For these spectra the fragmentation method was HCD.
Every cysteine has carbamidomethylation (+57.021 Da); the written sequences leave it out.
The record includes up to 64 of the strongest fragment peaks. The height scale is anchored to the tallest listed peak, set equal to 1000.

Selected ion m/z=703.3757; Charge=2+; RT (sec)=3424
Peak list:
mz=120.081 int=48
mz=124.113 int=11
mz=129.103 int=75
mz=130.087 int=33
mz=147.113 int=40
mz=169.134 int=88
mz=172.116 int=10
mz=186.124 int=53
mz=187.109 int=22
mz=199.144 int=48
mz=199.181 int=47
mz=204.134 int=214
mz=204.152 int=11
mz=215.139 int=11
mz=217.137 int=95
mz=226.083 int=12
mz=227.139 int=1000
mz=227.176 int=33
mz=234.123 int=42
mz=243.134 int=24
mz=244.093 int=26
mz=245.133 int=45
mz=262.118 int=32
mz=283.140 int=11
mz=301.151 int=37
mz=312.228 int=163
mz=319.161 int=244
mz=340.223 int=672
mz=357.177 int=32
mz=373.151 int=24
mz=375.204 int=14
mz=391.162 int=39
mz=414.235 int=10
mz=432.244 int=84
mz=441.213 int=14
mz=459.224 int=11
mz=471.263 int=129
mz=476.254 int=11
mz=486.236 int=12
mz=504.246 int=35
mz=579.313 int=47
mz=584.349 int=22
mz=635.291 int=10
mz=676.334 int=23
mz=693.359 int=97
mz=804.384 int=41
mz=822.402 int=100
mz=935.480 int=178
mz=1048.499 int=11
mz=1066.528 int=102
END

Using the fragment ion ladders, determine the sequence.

Precursor m/z 703.3757 at 2+ works out to 1404.737 Da neutral mass.

The y-ion series, read from the C-terminus, with a start of 19.018 (water plus a proton):
y1 147.113: +128.095 = K
y2 204.134: +57.021 = G
y3 319.161: +115.027 = D
y4 432.244: +113.083 = L/I
y5 579.313: +147.069 = F
y6 693.359: +114.046 = N
y7 822.402: +129.043 = E
y8 935.480: +113.078 = L/I
y9 1066.528: +131.048 = M
Delta mass, final y ion to intact peptide (MH+): 339.22 = residues left unassigned

Reading the b ions from the N-terminus, with a proton (1.007) as the start:
b? 227.139: +226.132 = residues left unassigned
b? 340.223: +113.084 = L/I
b? 471.263: +131.040 = M
b? 584.349: +113.086 = L/I

What the steps support is [226.132]LMLENFLDGK; they leave the rest open. Mass does not tell L from I, so L stands for either.

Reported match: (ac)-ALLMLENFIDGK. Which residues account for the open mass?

Gap 226.132 -> (ac)-AL (226.132)
Its calculated mass is 1404.732 Da, and the precursor gives 1404.737.

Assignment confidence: secure, 99%
Peak annotations: b2 = 227.139 | b3 = 340.223 | y3 = 319.161 | y2 = 204.134 | y8 = 935.480 | a3 = 312.228 | b4 = 471.263 | y9 = 1066.528 | y7 = 822.402 | y6 = 693.359 | int(LM-28) = 217.137 | y4 = 432.244 | y1-18 = 129.103 | y2-18 = 186.124 | a2 = 199.144 | imm F = 120.081 | int(LL-28) = 199.181 | y5 = 579.313 | int(LM) = 245.133 | int(NF-28) = 234.123 | y7-18 = 804.384 | y1 = 147.113 | int(ENF) = 391.162 | y3-18 = 301.151 | int(LENF) = 504.246 | int(LL) = 227.176 | y1-17 = 130.087 | int(LEN) = 357.177 | int(NF) = 262.118 | int(EN) = 244.093 | int(ENF-18) = 373.151 | int(LE) = 243.134 | y6-17 = 676.334 | y2-17 = 187.109 | b5 = 584.349 | int(NFI) = 375.204 | int(EN-18) = 226.083 | int(LE-28) = 215.139 | y9-18 = 1048.499 | y4-18 = 414.235